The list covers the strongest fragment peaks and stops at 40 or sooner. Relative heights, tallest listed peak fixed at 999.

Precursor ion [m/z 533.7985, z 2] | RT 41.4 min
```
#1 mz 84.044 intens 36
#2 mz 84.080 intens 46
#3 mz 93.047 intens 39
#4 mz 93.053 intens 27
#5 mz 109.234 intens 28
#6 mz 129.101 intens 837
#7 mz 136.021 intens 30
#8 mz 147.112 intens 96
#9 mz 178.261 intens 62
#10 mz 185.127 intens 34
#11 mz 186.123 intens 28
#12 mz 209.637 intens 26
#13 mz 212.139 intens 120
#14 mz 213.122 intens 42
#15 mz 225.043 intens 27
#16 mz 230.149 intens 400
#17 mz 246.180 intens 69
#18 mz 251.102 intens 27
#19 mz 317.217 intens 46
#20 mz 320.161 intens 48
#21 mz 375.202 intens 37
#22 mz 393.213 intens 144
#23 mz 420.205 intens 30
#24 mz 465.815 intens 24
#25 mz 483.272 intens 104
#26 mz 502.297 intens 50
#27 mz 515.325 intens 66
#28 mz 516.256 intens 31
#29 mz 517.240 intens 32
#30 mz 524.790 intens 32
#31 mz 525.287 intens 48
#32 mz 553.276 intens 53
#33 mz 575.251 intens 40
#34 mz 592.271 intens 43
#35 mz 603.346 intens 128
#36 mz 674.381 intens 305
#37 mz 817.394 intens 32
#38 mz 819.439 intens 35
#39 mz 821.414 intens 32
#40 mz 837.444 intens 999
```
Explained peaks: 84.080 Imm-K-NH3, 129.101 y1-H2O, 147.112 y1, 212.139 b2-H2O, 213.122 b2-NH3, 230.149 b2, 246.180 y2, 317.217 y3, 375.202 b3-H2O, 393.213 b3, 483.272 y9++, 502.297 y5, 524.790 prec-H2O++, 525.287 prec-NH3++, 603.346 y6, 674.381 y7, 819.439 y8-H2O, 821.414 b8, 837.444 y8
Likeliest peptide: TKYATNAAVK
Estimated confidence: 99%
Calculated monoisotopic mass: 1065.5819 Da
Precursor error: +0.6 ppm
Backbone bonds with an ion: 8 of 9
Order not shown by the fragments: N6-A7

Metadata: Sample conditions: organism: Saccharomyces cerevisiae. Digest: trypsin. Fragmented by HCD.